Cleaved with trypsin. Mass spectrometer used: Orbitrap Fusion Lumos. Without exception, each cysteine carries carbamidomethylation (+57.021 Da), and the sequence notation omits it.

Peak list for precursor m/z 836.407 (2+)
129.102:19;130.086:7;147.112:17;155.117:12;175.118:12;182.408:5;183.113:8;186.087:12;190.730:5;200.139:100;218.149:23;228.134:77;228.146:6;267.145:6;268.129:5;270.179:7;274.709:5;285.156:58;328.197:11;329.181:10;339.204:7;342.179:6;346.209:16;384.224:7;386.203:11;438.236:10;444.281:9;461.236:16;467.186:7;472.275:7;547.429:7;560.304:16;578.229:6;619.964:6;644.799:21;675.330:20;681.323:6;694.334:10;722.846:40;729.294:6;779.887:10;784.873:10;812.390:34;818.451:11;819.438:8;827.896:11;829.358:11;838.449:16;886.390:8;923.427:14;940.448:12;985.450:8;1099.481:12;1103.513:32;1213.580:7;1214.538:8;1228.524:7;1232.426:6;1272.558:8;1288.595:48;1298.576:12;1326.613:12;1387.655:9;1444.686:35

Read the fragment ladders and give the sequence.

Precursor m/z = 836.407, charge = 2+, neutral mass = 1670.799 Da.

y series (read from the C-terminus; start 19.018, water plus a proton):
y1 147.112: +128.094 = K
y2 218.149: +71.037 = A
y3 346.209: +128.060 = Q
y4 461.236: +115.027 = D
y5 560.304: +99.068 = V
y6 675.330: +115.026 = D
y7 812.390: +137.060 = H
y8 940.448: +128.058 = Q
y9 1103.513: +163.065 = Y
y11 1288.595: +185.082 = a gap that could be A + N, or G + Q
y12 1387.655: +99.060 = V
y13 1444.686: +57.031 = G
Intact peptide (MH+) less the final y ion: 227.12 = a gap that could be A + R, or L/I + N, or Q + V

For the b series, read from the N-terminus and start from a proton (1.007):
b2 228.134: +227.127 = a gap that could be A + R, or L/I + N, or Q + V
b3 285.156: +57.022 = G
b4 384.224: +99.068 = V
b? 1326.613: +942.389 = an unassigned stretch
Interval from the last b ion to the full peptide (MH+ less H2O): 327.18 = an unassigned stretch

These singly charged ions give only part of the sequence: <227.127>GV<185.082>YQHDVDQAK.

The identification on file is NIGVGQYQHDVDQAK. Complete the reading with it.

Gap 227.127 -> NI (227.127)
Gap 185.082 -> GQ (185.080)
Calculated mass 1670.801 Da; observed 1670.799 Da.

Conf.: 99%
Interpreted peaks: 147.112 y1 | 218.149 y2 | 346.209 y3 | 461.236 y4 | 560.304 y5 | 675.330 y6 | 812.390 y7 | 940.448 y8 | 1103.513 y9 | 1288.595 y11 | 644.799 y11(2+) | 1387.655 y12 | 694.334 y12(2+) | 1444.686 y13 | 722.846 y13(2+) | 228.134 b2 | 285.156 b3 | 384.224 b4 | 1326.613 b12 | 129.102 y1-18 | 130.086 y1-17 | 328.197 y3-18 | 329.181 y3-17 | 923.427 y8-17 | 1214.538 y10-17 | 267.145 b3-18 | 268.129 b3-17 | 200.139 a2 | 827.896 p-17(2+) | 186.087 GQ internal | 270.179 IGV internal | 342.179 GVGQ internal | 467.186 HDVD internal